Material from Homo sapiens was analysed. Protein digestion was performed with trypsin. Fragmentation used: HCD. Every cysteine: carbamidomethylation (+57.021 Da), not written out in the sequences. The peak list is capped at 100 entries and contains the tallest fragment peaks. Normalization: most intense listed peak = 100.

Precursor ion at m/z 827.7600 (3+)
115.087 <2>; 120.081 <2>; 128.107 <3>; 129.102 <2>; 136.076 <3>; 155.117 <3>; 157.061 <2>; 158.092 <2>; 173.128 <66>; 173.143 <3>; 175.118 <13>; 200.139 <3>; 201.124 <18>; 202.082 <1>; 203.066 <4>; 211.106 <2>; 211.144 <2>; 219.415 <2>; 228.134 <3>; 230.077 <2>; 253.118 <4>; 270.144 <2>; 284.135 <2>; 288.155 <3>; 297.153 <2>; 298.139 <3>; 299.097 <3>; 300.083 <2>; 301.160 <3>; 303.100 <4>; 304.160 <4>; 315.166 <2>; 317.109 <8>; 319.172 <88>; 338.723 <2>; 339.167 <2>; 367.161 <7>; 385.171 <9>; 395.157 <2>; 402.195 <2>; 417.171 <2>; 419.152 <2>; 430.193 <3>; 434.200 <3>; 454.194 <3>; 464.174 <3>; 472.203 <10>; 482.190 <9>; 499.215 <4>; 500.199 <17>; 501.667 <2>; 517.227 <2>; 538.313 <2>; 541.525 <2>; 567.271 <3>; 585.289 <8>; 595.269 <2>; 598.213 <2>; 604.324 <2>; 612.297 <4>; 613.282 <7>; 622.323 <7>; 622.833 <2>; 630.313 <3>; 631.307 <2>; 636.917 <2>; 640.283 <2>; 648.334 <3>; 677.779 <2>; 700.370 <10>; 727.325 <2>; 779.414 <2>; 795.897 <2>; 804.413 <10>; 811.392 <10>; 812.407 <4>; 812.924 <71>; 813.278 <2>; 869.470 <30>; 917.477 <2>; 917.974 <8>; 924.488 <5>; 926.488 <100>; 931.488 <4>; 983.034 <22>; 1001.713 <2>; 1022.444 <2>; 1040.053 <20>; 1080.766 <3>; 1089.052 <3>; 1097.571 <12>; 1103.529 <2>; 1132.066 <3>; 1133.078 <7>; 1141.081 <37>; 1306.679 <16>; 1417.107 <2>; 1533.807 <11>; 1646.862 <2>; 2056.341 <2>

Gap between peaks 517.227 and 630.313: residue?
The gap is 113.086, which matches leucine or isoleucine (L/I), residue mass 113.084.

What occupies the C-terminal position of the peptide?
Arginine [R].

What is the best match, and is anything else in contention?
SLSDNINLPQGVRYIYTIDGSR, firm, 99%

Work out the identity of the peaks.
imm(Y) 136.076
y_1-NH3 158.092
a_2 173.128
y_1 175.118
NI-CO internal 200.139
b_2 201.124
DN-CO internal 202.082
SD internal 203.066
LP internal 211.144
NI internal 228.134
DN internal 230.077
b_3-H2O 270.144
b_3 288.155
SDN-H2O internal 299.097
y_3-H2O 301.160
SDN internal 317.109
y_3 319.172
b_4-H2O 385.171
y_4-NH3 417.171
LSDN internal 430.193
y_4 434.200
b_5-H2O 499.215
b_5-NH3 500.199
b_5 517.227
PQGVR internal 538.313
b_6-H2O 612.297
b_6-NH3 613.282
y_10++ 622.323
b_6 630.313
y_6-NH3 631.307
y_6 648.334
y_12++ 700.370
b_7-NH3 727.325
b_14++ 779.414
y_14-NH3++ 804.413
y_7 811.392
y_14++ 812.924
y_15++ 869.470
b_16++ 917.477
y_16-NH3++ 917.974
y_8 924.488
y_16++ 926.488
y_17++ 983.034
y_18++ 1040.053
y_19-NH3++ 1089.052
y_19++ 1097.571
y_20-H2O++ 1132.066
y_20++ 1141.081

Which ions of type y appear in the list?
y1, y3, y4, y6, y7, y8, y10, y12, y14, y15, y16, y17, y18, y19 and y20.

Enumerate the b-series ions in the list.
b2, b3, b5, b6, b14 and b16.

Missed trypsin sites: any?
Missed cleavage count: 1; located after R13.